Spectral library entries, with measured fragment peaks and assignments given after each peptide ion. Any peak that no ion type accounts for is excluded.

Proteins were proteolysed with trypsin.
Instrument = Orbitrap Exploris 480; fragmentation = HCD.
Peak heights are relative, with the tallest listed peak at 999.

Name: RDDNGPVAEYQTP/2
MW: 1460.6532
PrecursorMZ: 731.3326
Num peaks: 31
101.071 93 imm Q
102.055 63 imm E
116.071 795 y1
136.076 532 imm Y
199.108 68 y2-18
201.086 94 int AE
212.103 73 int QT-18
217.118 472 y2
230.113 124 int QT
292.129 231 int YQ
327.166 74 y3-18
387.161 65 b3
393.176 114 int YQT
413.198 121 b8(2+)
477.717 103 b9(2+)
501.203 62 b4
558.224 78 b5
665.294 56 b12-17(2+)
673.801 178 b12(2+)
722.328 142 precursor-18(2+)
726.349 82 a7
754.347 447 b7
825.384 381 b8
954.427 999 b9
1089.497 75 a10
1117.490 463 b10
1217.557 95 a11
1245.550 432 b11
1318.601 71 a12
1328.582 55 b12-18
1346.597 281 b12
Reliability: 99%

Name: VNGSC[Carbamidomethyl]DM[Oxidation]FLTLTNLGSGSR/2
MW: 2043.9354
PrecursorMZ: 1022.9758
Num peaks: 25
175.118 72 y1
214.119 86 b2
271.139 60 b3
319.173 103 y3
406.206 131 y4
420.119 37 int GSC[Carbamidomethyl]D
423.102 43 int C[Carbamidomethyl]DM[Oxidation]
463.225 470 y5
576.307 179 y6
616.206 65 b6-17
633.232 45 b6
690.349 277 y7
763.234 32 b7-17
774.377 50 y8-17
791.400 683 y8
904.481 459 y9
927.336 86 b8
988.511 52 y10-17
1005.535 999 y10
1118.619 476 y11
1123.458 53 b10-18
1265.673 317 y12
1412.726 89 y13
1463.740 59 y14-64
1527.745 104 y14
Reliability: 99%

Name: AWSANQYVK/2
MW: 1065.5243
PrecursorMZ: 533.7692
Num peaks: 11
129.102 80 y1-18
130.086 43 y1-17
136.075 66 imm Y
147.112 132 y1
159.092 81 imm W
230.128 327 a2
258.123 288 b2
409.244 53 y3
651.351 89 y5
722.388 138 y6
809.414 999 y7
Reliability: 99%

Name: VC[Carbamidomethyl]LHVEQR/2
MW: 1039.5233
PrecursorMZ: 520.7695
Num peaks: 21
110.071 262 imm H
133.043 64 imm C(cam)
175.119 296 y1
232.111 169 a2
237.134 89 int HV
251.151 76 int LH
260.106 622 b2
303.177 348 y2
334.677 352 y5(2+)
373.191 85 b3
391.218 269 y6(2+)
432.220 304 y3
471.234 572 y7(2+)
482.252 124 a4
510.251 210 b4
531.288 578 y4
609.318 91 b5
668.347 999 y5
738.362 107 b6
781.431 851 y6
941.460 154 y7
Reliability: 99%

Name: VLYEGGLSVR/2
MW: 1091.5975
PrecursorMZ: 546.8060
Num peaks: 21
102.055 34 imm E
136.076 351 imm Y
143.118 79 int GL-28
171.113 55 int GL
175.119 113 y1
185.165 679 a2
201.122 29 int LS
213.159 381 b2
249.159 69 int LY-28
265.118 118 int YE-28
277.154 31 int LY
293.113 110 int YE
361.220 39 y3
376.222 38 b3
440.729 27 y8(2+)
474.300 20 y4
531.323 56 y5
588.346 533 y6
717.388 445 y7
880.451 999 y8
993.534 97 y9
Reliability: 99%